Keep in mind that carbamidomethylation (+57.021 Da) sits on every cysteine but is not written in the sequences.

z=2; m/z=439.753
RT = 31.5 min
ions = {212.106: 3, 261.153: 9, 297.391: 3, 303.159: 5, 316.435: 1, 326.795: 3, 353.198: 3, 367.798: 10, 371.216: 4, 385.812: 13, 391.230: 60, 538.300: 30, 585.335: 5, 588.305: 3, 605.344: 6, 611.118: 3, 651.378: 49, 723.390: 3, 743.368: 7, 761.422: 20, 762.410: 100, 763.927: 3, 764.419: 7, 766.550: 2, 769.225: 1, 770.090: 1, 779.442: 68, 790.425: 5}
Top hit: VQIFPFK
ID confidence: confident, 99%
Elemental formula: C45H67N9O9 | Monoisotopic mass: 877.5062 Da | Intensity explained: 73% | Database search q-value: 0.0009 | Protein: YCII-related domain-containing protein (PDIGIT_LOCUS11412, A0A9W4XNC8) | Residues: 141-147 | Organism: Periconia digitata | Residues whose order the peaks leave open: F6-K7
Ion assignments: y3 = 391.230, y4 = 538.300, y5 = 651.378, y6 = 779.442, b5 = 585.335, y6-NH3 = 762.410

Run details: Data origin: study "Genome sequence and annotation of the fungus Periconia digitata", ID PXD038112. This sample is of Periconia digitata origin. Recorded for this sample: strain: Y3 (CNCM I-4278); material: mycelium. Protein digestion was performed with trypsin. The spectra were recorded on timsTOF Pro.